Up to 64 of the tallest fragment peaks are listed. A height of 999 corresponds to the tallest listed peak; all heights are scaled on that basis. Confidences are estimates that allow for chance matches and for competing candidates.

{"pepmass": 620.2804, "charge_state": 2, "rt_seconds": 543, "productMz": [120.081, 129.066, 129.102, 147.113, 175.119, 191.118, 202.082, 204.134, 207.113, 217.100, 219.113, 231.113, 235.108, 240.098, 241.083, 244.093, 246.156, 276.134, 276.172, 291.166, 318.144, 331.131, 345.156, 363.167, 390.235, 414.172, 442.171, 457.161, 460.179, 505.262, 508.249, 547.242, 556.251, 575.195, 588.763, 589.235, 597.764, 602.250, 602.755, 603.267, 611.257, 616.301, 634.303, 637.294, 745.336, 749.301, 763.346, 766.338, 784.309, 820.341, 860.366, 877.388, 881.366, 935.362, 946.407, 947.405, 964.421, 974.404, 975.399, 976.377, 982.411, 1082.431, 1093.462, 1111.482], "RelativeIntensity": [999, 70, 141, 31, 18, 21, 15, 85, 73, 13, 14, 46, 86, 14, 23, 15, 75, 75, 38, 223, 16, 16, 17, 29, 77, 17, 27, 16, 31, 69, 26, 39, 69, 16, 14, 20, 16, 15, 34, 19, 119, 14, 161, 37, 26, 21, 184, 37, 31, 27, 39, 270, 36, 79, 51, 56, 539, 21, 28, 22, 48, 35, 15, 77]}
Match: GAFSNEEDVSGK
Estimated confidence: 0.99
Modified residues: none; Calculated monoisotopic mass: 1238.5415 Da; Precursor mass error: +3.8 ppm; Explained intensity: 77%; Cleavages seen: 10 of 11; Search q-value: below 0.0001; Organism: Scophthalmus maximus; Order not fixed by the main ion series: G1-A2
Annotated peaks:
ion	m/z
imm(F)	120.081
b2	129.066
y1-H2O	129.102
y1	147.113
int AF-CO	191.118
int SN	202.082
y2	204.134
int FS-CO	207.113
int AF	219.113
int FS	235.108
int NE	244.093
b3	276.134
y3	291.166
b4-H2O	345.156
b4	363.167
y4	390.235
b5-NH3	460.179
y5	505.262
y10-H2O^2+	547.242
y10^2+	556.251
y6	634.303
y7-H2O	745.336
y7	763.346
y8-NH3	860.366
y8	877.388
y9-H2O	946.407
y9-H2O isotope	947.405
y9	964.421
y10	1111.482

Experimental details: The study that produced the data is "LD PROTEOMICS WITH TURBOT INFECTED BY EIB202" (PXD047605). The sample analysed here came from Scophthalmus maximus. Sample details: material: liver lipid droplets; time: 48 hours post-injection; treatment: PBS injection (control). The proteins underwent trypsin digestion. MS2 spectra: HCD, acquired on Q Exactive HF.